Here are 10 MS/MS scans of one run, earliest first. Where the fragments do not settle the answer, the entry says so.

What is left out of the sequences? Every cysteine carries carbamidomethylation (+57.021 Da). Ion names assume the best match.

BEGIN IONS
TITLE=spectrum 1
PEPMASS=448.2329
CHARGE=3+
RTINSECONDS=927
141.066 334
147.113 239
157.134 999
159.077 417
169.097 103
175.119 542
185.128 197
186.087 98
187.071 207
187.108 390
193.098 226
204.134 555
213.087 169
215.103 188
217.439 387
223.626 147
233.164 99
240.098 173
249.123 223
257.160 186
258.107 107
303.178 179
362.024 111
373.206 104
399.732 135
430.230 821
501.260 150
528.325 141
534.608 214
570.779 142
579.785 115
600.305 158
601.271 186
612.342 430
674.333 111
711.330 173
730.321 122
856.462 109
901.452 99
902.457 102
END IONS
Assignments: 157.13 a2, 430.23 y4, 204.13 y2, 187.11 y2-NH3, 147.11 y1, 185.13 b2, 570.78 y10-H2O 2+, 579.79 y10 2+
Putative IDs: {"ALEQEDKVPEGK": "90%"}

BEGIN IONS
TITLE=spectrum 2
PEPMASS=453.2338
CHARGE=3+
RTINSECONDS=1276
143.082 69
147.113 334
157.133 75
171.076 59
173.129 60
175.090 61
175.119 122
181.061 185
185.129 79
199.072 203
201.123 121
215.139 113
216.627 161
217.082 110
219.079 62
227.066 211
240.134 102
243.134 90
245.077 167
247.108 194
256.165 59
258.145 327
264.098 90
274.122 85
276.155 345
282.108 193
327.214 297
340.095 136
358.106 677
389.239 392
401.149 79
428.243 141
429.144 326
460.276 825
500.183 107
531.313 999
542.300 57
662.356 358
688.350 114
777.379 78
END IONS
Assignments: 327.21 y5 2+, 247.11 a2, 428.24 y7 2+, 175.12 y1, 542.30 y9 2+
Putative IDs: {"(pyro)-QYDISDPKRPR": "90%"}

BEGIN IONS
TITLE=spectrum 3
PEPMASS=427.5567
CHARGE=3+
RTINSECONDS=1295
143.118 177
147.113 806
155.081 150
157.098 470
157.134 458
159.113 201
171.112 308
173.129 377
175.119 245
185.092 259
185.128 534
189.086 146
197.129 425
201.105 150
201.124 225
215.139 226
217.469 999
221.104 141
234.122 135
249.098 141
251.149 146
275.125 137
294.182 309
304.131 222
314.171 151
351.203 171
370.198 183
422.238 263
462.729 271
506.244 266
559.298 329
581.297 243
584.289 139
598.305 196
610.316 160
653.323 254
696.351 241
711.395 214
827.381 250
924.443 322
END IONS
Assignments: 147.11 y1, 559.30 y5, 924.44 y8, 294.18 y2, 171.11 b2, 462.73 y8 2+, 506.24 y9 2+, 422.24 y4, 696.35 y6, 143.12 a2, 351.20 y3, 584.29 y11 2+
Putative IDs: {"LGVSPMHHAGFK": "99%"}

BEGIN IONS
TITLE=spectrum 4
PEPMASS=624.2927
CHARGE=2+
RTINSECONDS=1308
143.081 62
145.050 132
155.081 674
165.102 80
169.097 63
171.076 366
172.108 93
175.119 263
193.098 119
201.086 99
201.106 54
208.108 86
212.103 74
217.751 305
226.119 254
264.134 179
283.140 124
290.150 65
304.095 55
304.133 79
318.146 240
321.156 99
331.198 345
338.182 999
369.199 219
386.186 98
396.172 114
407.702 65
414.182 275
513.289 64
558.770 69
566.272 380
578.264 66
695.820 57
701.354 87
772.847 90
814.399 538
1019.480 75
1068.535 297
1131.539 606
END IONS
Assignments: 331.20 y3, 1019.48 y10, 558.77 y11 2+, 201.11 a2
Putative IDs: {"MPM(ox)NAALGDPSK": "70%"}

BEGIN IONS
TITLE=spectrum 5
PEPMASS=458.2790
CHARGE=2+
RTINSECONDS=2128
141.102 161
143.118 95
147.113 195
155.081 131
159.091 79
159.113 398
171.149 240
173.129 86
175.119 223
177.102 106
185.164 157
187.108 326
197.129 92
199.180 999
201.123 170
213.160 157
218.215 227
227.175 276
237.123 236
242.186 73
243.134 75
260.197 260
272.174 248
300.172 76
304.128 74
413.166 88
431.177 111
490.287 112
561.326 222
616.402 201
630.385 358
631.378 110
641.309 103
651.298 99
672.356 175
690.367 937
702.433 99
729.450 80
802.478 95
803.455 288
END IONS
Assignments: 159.11 a2, 630.39 y6, 187.11 b2, 147.11 y1, 729.45 y7
Putative IDs: {"SVVPALTTK": "90%"}

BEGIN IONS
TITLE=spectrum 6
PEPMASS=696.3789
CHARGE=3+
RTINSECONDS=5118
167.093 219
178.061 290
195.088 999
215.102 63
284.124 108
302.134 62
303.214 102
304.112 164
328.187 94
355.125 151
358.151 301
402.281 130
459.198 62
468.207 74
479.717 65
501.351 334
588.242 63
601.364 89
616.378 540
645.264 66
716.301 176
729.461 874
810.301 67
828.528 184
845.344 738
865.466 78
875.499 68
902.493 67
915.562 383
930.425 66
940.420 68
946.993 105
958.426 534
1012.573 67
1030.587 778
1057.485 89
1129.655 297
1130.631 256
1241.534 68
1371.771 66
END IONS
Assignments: 1130.63 y10, 355.13 b4-H2O, 468.21 b5-H2O, 875.50 y7
Putative IDs: {"EGADLLMVKPGTPYLDIVR": "60%"}
Probable second peptide in the scan: GHYTEGAELVDSVLDVVRK (3+), giving 195.09 b2, 303.21 y2, 358.15 b3, 402.28 y3, 459.20 b4, 501.35 y4, 588.24 b5, 616.38 y5, 645.26 b6, 716.30 b7, 729.46 y6, 828.53 y7, 845.34 b8, 915.56 y8, 958.43 b9, 1030.59 y9, 1129.66 y10

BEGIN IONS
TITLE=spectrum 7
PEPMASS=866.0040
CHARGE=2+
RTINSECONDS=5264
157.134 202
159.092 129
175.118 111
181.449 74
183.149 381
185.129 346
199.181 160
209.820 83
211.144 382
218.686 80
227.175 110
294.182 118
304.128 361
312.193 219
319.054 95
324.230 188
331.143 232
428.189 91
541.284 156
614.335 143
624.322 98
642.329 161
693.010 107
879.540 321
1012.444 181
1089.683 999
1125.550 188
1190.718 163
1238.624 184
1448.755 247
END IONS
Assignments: 1089.68 y10, 879.54 y8, 331.14 b3, 312.19 int PLT, 1190.72 y11, 642.33 b6, 541.28 b5, 614.34 a6, 294.18 int PPV, 175.12 y1, 624.32 b6-H2O, 428.19 b4
Putative IDs: {"IGCPLTPLPPVNIAIR": "90%"}

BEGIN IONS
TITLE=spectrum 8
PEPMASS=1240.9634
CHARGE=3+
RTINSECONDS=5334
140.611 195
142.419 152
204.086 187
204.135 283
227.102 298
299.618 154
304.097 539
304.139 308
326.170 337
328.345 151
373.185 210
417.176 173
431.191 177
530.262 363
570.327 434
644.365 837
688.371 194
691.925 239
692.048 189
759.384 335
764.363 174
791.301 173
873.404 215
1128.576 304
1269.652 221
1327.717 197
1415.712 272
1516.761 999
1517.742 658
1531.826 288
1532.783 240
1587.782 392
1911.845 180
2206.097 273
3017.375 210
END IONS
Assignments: 1516.76 y14, 644.37 y6, 1587.78 y15, 530.26 b5, 326.17 int PEV, 759.38 y7, 1128.58 y11, 227.10 int PE, 1531.83 b15, 204.14 y2, 1415.71 b14-NH3, 688.37 int PEVSFK, 431.19 b4, 764.36 b7, 417.18 int TWE
Putative IDs: {"GFPEVSFKPSSAVVVTWESVAPYQGPSKDPTLEGK": "90%"}

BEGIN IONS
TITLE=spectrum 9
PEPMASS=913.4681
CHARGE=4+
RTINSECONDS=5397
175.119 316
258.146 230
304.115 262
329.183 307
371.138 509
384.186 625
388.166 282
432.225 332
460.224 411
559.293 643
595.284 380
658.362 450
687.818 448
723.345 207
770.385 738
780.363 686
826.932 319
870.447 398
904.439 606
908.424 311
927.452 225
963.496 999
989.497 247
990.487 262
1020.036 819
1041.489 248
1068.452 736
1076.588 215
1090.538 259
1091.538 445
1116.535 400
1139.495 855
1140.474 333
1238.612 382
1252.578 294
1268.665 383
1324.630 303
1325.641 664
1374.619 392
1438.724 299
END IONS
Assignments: 963.50 y19 2+, 1020.04 y20 2+, 770.39 y15 2+, 559.29 b6, 384.19 int PSAQ, 658.36 b7, 460.22 b5, 1116.54 b12, 870.45 y17 2+, 826.93 y16 2+, 175.12 y1, 329.18 b4, 258.15 b3, 1076.59 y21 2+
Putative IDs: {"SGLAMVVNGSAEPSAQLLVSSIGVVGTAEENRGHSAR": "90%"}
Probable second peptide in the scan: VNVHFCGINFADILACQGQYQER (3+), giving 432.23 y3, 595.28 y4, 723.35 y5, 780.36 y6, 908.42 y7, 927.45 b8, 1068.45 y8, 1139.50 y9, 1252.58 y10

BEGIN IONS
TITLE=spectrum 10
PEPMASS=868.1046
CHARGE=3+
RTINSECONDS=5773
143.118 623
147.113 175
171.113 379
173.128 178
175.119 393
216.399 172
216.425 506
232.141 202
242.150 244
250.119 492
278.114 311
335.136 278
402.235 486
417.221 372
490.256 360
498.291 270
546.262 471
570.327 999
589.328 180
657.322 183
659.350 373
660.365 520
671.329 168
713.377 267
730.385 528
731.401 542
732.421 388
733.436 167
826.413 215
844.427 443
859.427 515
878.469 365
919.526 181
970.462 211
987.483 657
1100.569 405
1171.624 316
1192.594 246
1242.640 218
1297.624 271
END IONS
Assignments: 143.12 a2, 731.40 y7, 660.37 y6, 175.12 y1, 171.11 b2, 878.47 y8, 490.26 y4, 1297.62 b14, 1192.59 y11, 242.15 int AAV, 589.33 y5
Putative IDs: {"LGGAGPATLSIDEDIGEQFAAVSIDR": "90%"}

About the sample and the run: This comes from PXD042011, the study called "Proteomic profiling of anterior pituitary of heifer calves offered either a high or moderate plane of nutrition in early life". Taxonomy: Bos taurus. enzyme=trypsin. The instrument in this experiment was Q Exactive HF; ions were fragmented by HCD.